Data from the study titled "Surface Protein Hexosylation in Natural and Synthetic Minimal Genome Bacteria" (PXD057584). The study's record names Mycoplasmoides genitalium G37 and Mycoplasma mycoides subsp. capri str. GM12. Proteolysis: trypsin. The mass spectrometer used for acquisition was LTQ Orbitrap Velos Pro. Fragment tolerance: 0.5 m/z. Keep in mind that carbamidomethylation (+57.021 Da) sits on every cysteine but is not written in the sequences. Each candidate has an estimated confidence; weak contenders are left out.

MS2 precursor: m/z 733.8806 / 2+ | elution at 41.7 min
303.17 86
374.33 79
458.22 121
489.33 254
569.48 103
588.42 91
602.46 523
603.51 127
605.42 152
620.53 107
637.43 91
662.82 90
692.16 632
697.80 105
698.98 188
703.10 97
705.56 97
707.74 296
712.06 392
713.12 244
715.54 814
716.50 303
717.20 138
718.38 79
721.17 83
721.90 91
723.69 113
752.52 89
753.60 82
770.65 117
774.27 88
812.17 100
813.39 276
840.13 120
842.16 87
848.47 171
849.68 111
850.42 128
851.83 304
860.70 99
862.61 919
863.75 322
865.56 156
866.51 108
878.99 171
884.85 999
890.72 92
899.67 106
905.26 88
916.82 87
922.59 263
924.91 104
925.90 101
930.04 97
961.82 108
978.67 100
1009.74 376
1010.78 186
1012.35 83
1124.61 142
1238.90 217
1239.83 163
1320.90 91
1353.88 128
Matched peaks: 303.17: y(3) +GVK | 374.33: y(4) +A | 489.33: y(5) +D | 602.46: y(6) +L | 715.54: y(7) +I | 862.61: y(8) +F | 1009.74: y(9) +F | 1124.61: y(10) +D | 1238.90: y(11) +N | 1353.88: y(12) +D | 458.22: b(4) | 605.42: b(5) +F | 752.52: b(6) +F | 865.56: b(7) +I | 978.67: b(8) +L | 1320.90: b(12) | 588.42: b(5)-NH3 | 848.47: b(7)-NH3 | 603.51: y(6) M+1 | 716.50: y(7) M+1 | 863.75: y(8) M+1 | 866.51: b(7) M+1 | 1010.78: y(9) M+1 | 1239.83: y(11) M+1
Candidate sequences:
  IDNDFFILDAGVK, probability 0.99
PTMs: none; Chemical formula: C68H103N15O21; Precursor mass error: +0.9 ppm; Bond coverage: 11 of 12; Protein match: Metallo-beta-lactamase superfamily protein (TS59_0332, A0AAE2EJF7); Position in protein: 24-36; Observed mass: 1465.747 Da; Order not fixed by the main ion series: G11-V12